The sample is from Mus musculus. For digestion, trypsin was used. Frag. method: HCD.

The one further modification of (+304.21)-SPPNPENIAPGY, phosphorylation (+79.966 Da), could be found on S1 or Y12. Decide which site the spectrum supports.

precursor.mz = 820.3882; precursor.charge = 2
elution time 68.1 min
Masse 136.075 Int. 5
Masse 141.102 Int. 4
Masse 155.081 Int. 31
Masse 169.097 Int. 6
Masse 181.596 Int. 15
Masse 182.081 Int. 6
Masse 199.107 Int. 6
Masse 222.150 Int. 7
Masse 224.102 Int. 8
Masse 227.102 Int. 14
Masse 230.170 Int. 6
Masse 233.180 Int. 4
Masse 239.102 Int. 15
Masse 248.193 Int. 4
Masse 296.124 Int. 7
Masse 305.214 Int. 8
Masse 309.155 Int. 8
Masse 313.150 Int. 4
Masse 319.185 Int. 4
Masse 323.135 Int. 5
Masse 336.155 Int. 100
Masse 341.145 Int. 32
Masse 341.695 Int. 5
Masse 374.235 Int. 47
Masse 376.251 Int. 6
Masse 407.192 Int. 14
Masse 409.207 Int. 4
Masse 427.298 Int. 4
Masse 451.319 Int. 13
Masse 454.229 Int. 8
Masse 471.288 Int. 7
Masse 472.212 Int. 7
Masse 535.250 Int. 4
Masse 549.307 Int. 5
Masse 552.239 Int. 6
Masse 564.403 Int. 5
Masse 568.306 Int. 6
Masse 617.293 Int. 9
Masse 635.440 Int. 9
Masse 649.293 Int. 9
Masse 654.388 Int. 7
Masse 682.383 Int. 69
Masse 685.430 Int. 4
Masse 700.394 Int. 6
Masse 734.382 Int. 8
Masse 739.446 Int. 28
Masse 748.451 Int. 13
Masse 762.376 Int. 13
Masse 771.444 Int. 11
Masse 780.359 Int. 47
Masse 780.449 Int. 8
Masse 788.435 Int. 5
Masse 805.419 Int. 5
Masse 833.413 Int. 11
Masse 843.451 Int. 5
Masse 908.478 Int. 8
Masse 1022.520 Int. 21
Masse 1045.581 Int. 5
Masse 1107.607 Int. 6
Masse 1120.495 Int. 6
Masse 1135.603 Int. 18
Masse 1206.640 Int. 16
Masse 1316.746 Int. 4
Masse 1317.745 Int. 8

The site of modification is S1; the peptide is (+304.21)-S(+79.97)PPNPENIAPGY. Evidence: y2 at 239.102, y3 at 336.155 and b4 at 780.359. Fits S1. Does not fit Y12.

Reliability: 0.99
Peak labels: 182.081 -> y1 +Y; 239.102 -> y2 +G; 336.155 -> y3 +P; 407.192 -> y4 +A; 472.212 -> b1 +(+304.21)-S(+79.97); 780.359 -> b4 +PPN; 1120.495 -> b7 +PEN; 617.293 -> y6-17; 471.288 -> b2-98; 682.383 -> b4-98; 908.478 -> b6-98; 1022.520 -> b7-98; 1135.603 -> b8-98; 1206.640 -> b9-98; 141.102 -> int(AP-28); 155.081 -> int(PG); 169.097 -> int(AP); 199.107 -> int(PE-28); 227.102 -> int(PE); 309.155 -> int(PPN); 323.135 -> int(NPE-18); 341.145 -> int(NPE); 454.229 -> int(PENI); 535.250 -> int(PPNPE); 552.239 -> int(PNPEN); 649.293 -> int(PPNPEN); 136.075 -> Y immonium; 305.214 -> whole tag